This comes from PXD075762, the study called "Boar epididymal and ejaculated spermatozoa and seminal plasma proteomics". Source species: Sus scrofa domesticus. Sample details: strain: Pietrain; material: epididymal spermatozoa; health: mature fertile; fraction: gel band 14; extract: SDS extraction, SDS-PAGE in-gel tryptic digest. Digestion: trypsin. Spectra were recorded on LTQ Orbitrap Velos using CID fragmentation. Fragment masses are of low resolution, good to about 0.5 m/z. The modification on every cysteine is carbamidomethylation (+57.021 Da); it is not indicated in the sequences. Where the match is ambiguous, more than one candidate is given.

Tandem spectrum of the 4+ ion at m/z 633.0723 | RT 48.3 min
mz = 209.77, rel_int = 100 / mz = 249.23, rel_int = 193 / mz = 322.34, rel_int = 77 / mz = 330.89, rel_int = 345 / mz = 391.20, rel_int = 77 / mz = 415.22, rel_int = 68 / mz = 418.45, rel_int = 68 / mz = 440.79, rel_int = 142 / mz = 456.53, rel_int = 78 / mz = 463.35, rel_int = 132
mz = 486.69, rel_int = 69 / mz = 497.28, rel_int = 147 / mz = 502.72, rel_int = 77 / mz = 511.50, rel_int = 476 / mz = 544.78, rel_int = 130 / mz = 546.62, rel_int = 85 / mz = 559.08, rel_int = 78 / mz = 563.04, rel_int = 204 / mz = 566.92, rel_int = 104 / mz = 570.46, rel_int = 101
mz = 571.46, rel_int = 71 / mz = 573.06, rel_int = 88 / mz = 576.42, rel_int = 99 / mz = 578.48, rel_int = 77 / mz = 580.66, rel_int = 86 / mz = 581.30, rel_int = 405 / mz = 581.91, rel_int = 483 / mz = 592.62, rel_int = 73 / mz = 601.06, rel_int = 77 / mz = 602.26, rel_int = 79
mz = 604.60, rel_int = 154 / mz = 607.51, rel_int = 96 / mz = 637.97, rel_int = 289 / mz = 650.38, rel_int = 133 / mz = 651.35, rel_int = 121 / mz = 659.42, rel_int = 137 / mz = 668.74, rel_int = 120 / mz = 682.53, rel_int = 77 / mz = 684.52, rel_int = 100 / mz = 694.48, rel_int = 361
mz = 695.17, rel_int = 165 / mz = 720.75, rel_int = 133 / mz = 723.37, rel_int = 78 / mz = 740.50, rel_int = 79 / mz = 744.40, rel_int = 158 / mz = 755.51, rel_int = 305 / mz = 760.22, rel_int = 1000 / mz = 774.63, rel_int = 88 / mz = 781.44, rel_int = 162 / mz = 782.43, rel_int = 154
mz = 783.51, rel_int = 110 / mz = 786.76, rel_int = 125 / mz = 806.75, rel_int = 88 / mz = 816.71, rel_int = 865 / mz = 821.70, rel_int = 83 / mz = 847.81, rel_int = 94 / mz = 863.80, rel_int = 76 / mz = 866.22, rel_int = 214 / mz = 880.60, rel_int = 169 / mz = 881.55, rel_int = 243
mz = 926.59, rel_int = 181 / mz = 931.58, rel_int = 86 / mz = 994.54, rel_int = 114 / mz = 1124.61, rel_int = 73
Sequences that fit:
* QHSNSNMVIMLIGNKSDLESRR (99%)
Mass error: +0.5 ppm | Backbone bonds with an ion: 9 of 21 | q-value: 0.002 | Protein: RAB2A, member RAS oncogene family (RAB2A, A0A0B8RSC2) | Protein's organism: Sus scrofa | Stretches of unproven order: Q1-H2, S3-N6, G13-E19, S20-R22
Fragment matches: 418.45 -> y3, 209.77 -> y3^2+, 581.30 -> y10^2+, 637.97 -> y11^2+, 694.48 -> y12^2+, 760.22 -> y13^2+, 816.71 -> y14^2+, 544.78 -> y14^3+, 866.22 -> y15^2+, 931.58 -> y16^2+, 755.51 -> y20^3+, 994.54 -> b9-NH3, 926.59 -> b17-H2O^2+, 330.89 -> y5^2+ or y2